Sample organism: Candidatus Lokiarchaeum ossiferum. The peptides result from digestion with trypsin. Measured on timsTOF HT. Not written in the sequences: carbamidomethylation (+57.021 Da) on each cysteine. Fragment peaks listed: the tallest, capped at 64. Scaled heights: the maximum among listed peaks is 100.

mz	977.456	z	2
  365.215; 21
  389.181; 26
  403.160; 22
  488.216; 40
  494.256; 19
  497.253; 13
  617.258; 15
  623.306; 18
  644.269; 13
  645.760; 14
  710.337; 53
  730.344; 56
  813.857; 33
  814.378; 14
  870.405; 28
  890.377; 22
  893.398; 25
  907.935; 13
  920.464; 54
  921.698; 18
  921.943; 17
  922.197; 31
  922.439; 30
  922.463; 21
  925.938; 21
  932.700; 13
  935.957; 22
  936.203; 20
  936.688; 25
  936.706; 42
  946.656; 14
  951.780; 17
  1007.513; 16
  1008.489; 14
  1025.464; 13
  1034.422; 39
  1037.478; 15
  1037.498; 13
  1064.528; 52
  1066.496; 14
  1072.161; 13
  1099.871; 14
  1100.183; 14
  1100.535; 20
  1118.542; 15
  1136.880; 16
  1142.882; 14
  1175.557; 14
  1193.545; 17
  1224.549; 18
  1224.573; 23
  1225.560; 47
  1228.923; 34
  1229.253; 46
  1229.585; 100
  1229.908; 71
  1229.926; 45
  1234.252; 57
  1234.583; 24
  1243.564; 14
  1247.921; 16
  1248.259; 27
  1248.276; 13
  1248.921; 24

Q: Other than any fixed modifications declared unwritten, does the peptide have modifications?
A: Nope.

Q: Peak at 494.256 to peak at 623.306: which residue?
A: The step is 129.050; glutamate (E) has residue mass 129.043 and matches it.

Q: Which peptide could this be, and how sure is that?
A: DVICELCGSPLSEEAFK
Confidence: 0.99

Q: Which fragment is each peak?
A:
* 365.215 = y3
* 494.256 = y4
* 623.306 = y5
* 710.337 = y6
* 920.464 = y8
* 1007.513 = y9
* 1064.528 = y10
* 1224.549 = y11
* 813.857 = y14^2
* 870.405 = y15^2
* 488.216 = b4
* 617.258 = b5
* 730.344 = b6
* 890.377 = b7
* 1034.422 = b9
* 403.160 = internal-ICE

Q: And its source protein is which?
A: FHA domain-containing protein (NEF87_001400, A0ABY6HNN0), residues 25 to 41.